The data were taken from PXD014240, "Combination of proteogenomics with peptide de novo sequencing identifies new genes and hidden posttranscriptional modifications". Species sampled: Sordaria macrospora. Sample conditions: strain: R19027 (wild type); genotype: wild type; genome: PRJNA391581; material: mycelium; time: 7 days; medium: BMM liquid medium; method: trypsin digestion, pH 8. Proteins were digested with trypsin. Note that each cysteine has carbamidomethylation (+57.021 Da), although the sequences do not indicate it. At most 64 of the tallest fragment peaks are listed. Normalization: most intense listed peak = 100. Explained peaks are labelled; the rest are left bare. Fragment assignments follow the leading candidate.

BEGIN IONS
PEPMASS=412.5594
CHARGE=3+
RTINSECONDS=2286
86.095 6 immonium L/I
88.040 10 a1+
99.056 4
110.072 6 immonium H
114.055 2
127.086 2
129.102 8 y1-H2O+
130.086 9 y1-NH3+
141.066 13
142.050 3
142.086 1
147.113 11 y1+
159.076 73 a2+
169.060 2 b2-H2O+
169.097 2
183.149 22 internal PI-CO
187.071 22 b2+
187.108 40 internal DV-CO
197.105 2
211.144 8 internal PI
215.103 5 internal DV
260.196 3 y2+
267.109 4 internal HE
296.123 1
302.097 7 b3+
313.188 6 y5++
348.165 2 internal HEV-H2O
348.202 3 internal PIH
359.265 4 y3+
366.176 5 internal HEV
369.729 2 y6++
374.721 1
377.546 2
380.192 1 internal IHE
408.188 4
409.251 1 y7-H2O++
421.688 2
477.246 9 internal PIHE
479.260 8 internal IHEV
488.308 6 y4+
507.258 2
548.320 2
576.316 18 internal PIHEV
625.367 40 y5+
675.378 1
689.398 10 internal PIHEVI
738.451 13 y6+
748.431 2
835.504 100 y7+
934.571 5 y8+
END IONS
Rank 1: DADVPIHEVIK
Estimated confidence: confident
Other candidates: none in contention
Chemical formula: C55H90N14O18
Theoretical neutral mass: 1234.6558 Da
Source protein: MEMO1 protein (SMACR_07390, A0A8S8ZME7)
Residues: 247-257
Order not shown by the fragments: D1-A2